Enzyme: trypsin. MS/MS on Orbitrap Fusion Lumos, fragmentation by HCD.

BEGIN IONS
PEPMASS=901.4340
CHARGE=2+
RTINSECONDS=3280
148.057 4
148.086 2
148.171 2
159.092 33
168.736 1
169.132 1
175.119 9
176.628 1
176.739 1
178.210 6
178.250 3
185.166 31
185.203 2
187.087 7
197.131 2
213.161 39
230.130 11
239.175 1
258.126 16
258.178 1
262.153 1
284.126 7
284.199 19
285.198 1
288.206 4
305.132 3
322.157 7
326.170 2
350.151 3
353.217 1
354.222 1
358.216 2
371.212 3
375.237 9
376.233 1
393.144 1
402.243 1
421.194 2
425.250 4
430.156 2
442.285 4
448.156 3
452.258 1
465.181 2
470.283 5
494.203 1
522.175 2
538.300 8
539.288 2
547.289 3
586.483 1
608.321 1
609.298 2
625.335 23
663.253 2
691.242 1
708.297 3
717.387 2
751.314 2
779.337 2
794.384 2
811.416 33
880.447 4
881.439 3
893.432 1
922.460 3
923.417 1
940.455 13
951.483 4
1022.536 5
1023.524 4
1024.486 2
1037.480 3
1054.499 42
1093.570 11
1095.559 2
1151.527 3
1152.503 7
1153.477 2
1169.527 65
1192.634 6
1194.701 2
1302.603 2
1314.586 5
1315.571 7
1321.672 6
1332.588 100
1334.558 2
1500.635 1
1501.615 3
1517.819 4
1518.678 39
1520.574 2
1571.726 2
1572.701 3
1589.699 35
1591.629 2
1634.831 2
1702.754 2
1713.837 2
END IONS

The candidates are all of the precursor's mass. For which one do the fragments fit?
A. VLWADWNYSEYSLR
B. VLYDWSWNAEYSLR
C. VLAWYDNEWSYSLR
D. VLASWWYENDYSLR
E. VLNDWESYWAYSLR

C, i.e. VLAWYDNEWSYSLR. Matching the b and y ions to the spectrum gives 9 for A, 7 for B, 15 for C, 9 for D and 7 for E.

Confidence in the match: 99%
Interpreted peaks:
159.09,imm(W)
175.12,y1
185.17,a2
213.16,b2
230.13,int AW-CO
258.13,int AW
284.20,b3
288.21,y2
322.16,int WY-CO
350.15,int WY
358.22,y3-NH3
371.21,int LAW
375.24,y3
393.14,int YDN
442.29,a4
452.26,b4-H2O
465.18,int WYD
470.28,b4
538.30,y4
625.34,y5
751.31,y11-NH3(2+)
794.38,y6-NH3
811.42,y6
922.46,y7-H2O
923.42,y7-NH3
940.46,y7
1037.48,y8-NH3
1054.50,y8
1151.53,y9-H2O
1152.50,y9-NH3
1169.53,y9
1314.59,y10-H2O
1315.57,y10-NH3
1332.59,y10
1500.64,y11-H2O
1501.62,y11-NH3
1518.68,y11
1572.70,y12-NH3
1589.70,y12